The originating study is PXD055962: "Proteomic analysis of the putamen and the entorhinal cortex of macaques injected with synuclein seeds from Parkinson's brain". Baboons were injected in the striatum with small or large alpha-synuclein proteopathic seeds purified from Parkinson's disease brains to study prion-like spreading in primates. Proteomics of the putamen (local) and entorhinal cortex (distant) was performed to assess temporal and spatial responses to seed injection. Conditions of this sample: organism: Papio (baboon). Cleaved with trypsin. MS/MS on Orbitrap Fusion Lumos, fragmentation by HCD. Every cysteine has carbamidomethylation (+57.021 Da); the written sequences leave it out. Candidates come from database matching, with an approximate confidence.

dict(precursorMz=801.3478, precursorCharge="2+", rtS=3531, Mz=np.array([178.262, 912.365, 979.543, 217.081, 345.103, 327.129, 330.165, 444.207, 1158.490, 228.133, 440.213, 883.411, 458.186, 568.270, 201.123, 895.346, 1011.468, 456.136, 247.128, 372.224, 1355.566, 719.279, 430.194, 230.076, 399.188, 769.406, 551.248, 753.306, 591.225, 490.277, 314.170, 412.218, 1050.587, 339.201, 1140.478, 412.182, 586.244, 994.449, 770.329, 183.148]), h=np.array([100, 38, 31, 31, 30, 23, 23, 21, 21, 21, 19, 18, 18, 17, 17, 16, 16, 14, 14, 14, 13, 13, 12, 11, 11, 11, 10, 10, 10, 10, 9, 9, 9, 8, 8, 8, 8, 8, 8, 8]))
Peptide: TDLNPDNLQGGDDLD 99%
PTMs: none | Chemical formula: C64H100N18O30 | Monoisotopic mass: 1600.6853 Da | Share of listed intensity explained: 45% | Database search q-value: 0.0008 | Observed mass: 1600.681 Da | Termini: one end was not made by the enzyme | Stretches of unproven order: T1-D2, P5-N7, G10-D13, L14-D15
Peak assignments: b2 = 217.08, GGD internal = 230.08, y2 = 247.13, NPD internal = 327.13, b3 = 330.17, GGDD internal = 345.10, DLNP internal = 440.21, b4 = 444.21, PDNLQ internal = 568.27, y6 = 591.23, y7 = 719.28, b7-NH3 = 753.31, b7 = 770.33, b8 = 883.41, b9-NH3 = 994.45, b9 = 1011.47, y11-H2O = 1140.48, y11 = 1158.49, b13 = 1355.57